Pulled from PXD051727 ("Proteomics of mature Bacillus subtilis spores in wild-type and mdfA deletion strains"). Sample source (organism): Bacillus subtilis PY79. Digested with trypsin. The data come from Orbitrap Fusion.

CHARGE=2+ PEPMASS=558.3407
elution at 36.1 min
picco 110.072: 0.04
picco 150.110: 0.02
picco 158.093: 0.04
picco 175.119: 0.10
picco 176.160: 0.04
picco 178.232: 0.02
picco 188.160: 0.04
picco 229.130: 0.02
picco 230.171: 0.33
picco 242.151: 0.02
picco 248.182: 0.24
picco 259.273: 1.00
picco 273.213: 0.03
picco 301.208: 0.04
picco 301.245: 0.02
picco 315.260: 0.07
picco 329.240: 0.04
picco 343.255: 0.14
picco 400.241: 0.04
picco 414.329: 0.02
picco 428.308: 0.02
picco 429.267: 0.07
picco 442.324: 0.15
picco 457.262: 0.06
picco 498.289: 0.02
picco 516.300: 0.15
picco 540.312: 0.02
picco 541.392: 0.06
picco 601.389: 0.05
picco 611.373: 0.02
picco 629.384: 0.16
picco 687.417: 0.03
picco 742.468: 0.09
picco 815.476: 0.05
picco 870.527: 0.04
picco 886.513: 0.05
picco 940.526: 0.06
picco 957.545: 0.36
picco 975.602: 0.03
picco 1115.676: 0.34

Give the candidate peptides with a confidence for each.
#1 [TMT6plex]-AQSILQAR 0.99

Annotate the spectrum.
1115.676 precursor, 230.171 cleaved tag, 629.384 b(4), 516.300 b(3), 175.119 y(1), 742.468 b(5), 429.267 b(2), 601.389 a(4), 815.476 y(7), 870.527 b(6), 301.208 b(1), 158.093 y(1)-NH3, 687.417 y(6), 273.213 a(1), 498.289 b(3)-H2O, 611.373 b(4)-H2O, 229.130 y(2)-NH3

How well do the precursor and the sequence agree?
Taking 558.3403 as the calculated m/z, the error equals +0.6 ppm.

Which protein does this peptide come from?
Thioredoxin reductase (trxB, P80880), residues 182 to 189.

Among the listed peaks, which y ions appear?
y1, y6 and y7.

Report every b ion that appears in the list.
b1, b2, b3, b4, b5 and b6.